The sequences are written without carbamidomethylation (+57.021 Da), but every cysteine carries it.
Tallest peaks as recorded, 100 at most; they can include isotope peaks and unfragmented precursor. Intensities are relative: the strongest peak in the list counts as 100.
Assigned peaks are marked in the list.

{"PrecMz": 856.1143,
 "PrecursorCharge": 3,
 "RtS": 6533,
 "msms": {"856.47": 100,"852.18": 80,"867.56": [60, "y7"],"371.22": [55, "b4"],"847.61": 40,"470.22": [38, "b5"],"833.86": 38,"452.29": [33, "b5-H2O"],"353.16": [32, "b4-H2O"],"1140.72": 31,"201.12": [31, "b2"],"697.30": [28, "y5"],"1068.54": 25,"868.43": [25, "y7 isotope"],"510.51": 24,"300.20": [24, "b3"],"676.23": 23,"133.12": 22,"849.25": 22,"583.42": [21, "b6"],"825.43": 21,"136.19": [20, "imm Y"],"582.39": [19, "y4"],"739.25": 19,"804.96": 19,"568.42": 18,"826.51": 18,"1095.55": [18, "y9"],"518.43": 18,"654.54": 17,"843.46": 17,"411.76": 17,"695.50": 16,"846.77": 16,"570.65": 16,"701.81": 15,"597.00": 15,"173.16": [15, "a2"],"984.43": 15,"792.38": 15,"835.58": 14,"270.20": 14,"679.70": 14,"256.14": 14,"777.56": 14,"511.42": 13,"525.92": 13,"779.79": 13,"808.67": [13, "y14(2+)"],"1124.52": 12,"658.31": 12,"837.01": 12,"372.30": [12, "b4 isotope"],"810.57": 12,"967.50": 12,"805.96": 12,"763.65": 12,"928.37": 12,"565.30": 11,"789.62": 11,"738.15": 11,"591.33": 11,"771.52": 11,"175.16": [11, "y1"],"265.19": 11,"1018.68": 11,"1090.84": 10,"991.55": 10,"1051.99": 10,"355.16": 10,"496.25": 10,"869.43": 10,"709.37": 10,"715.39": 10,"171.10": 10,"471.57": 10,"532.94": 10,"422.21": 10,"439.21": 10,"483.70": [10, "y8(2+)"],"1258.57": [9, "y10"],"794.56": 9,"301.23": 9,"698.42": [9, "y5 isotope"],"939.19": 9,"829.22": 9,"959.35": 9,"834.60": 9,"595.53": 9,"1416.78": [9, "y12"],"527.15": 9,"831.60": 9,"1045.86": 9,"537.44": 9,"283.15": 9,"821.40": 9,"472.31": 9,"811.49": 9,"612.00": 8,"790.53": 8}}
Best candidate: SIVAVLGPTIAQASYEVGLDFMER (prob. 0.99)
PTMs: none | Chemical formula: C115H184N28O36S | Calculated monoisotopic mass: 2565.3149 Da | Precursor mass error: +2.4 ppm | Intensity explained: 28% | Backbone bonds with an ion: 14 of 23 | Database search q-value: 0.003 | Stretches of unproven order: S1-I2, G7-I10, A11-Q12, A13-S14, G18-L19, F21-E23

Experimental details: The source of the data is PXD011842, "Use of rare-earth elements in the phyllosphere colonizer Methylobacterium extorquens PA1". Taxonomy: Methylorubrum extorquens PA1. Cleavage enzyme: trypsin. The mass spectrometer used was Orbitrap Fusion, with HCD as the fragmentation method. Fragment masses are of low resolution, good to about 0.5 m/z.